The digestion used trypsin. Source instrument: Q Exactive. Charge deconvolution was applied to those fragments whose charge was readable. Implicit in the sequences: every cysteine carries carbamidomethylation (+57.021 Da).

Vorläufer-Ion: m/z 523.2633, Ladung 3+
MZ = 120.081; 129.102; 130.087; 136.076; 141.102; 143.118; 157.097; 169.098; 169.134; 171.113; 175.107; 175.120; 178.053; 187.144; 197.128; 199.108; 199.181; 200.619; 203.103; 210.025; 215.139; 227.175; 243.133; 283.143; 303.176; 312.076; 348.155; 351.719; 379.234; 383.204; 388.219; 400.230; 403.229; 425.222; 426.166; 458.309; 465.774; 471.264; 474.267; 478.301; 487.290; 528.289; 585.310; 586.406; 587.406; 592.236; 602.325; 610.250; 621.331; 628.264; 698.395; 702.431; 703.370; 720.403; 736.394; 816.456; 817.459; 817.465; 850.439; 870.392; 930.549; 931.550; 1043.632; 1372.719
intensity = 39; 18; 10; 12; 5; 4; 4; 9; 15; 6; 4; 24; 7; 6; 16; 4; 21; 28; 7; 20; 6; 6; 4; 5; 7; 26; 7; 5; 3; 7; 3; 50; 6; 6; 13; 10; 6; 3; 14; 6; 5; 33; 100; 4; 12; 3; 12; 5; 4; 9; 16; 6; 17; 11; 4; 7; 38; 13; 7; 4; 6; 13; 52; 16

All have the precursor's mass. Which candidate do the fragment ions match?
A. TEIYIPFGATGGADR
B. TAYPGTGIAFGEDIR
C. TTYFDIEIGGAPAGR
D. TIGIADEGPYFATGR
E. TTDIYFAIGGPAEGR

TTYFDIEIGGAPAGR, choice C.

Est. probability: 99%
Peak identities: {"y_1": 175.120, "y_3": 303.176, "y_4": 400.230, "y_4^2+": 200.619, "y_5": 471.264, "y_6": 528.289, "y_7": 585.310, "y_8": 698.395, "b_2": 203.103, "b_5": 628.264, "b_7": 870.392, "y_4-NH3": 383.204, "b_3-H2O": 348.155, "b_5-H2O": 610.250, "a_2": 175.107, "int(AP-CO)": 141.102, "int(IG-CO)": 143.118, "int(AP)": 169.098, "int(IG)": 171.113, "int(IE-CO)": 215.139, "int(IE)": 243.133, "int(YFD)": 426.166, "immonium F": 120.081, "immonium Y": 136.076}